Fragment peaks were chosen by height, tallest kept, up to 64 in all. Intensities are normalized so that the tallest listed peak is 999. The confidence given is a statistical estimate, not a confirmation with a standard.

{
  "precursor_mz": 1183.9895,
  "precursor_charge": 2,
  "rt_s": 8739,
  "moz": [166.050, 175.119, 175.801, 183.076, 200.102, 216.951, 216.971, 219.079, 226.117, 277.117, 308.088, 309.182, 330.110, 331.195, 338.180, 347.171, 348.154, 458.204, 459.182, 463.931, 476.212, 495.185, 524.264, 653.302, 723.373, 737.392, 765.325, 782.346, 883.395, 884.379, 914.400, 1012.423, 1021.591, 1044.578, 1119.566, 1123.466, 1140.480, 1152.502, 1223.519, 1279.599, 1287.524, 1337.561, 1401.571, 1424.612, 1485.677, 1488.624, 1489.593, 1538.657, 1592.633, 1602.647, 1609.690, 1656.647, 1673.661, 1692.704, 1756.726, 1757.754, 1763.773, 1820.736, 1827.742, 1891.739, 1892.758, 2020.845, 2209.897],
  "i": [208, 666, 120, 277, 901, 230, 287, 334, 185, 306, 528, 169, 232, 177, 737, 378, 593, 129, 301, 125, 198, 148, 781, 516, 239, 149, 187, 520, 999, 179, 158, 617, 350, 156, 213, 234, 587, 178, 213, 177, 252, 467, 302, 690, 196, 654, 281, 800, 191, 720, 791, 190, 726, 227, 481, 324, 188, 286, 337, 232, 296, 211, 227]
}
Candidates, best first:
1. AQFEAM[Oxidation]ANSNM[Oxidation]QETEEWYR [high]
Mods: oxidation on M6 and oxidation on M11
Formula: C99H143N27O37S2
Calculated mass: 2365.9580 Da
Explained intensity: 69%
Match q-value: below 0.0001
Protein: Glial fibrillary acidic protein (gfap, Q58EE9)
Location: 252-270
Organism: Danio rerio
Measured neutral mass: 2365.964 Da
Residues whose order the peaks leave open: A1-Q2
What each peak is: 175.119 is y1; 338.180 is y2; 524.264 is y3; 653.302 is y4; 782.346 is y5; 883.395 is y6; 1012.423 is y7; 1140.480 is y8; 1287.524 is y9; 1401.571 is y10; 1488.624 is y11; 1602.647 is y12; 1673.661 is y13; 1820.736 is y14; 1891.739 is y15; 200.102 is b2; 347.171 is b3; 476.212 is b4; 765.325 is b7; 1123.466 is y8-17; 1424.612 is y11-64; 1538.657 is y12-64; 1609.690 is y13-64; 1656.647 is y13-17; 1756.726 is y14-64; 183.076 is b2-17; 458.204 is b4-18; 459.182 is b4-17; 219.079 is int(AM[Oxidation]); 277.117 is int(FE); 348.154 is int(FEA); 1892.758 is y15 isotope

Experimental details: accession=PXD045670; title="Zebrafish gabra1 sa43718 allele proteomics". organism=Danio rerio. Experimental condition: material: whole brain homogenate. Proteins were proteolysed with trypsin. The data come from Q Exactive.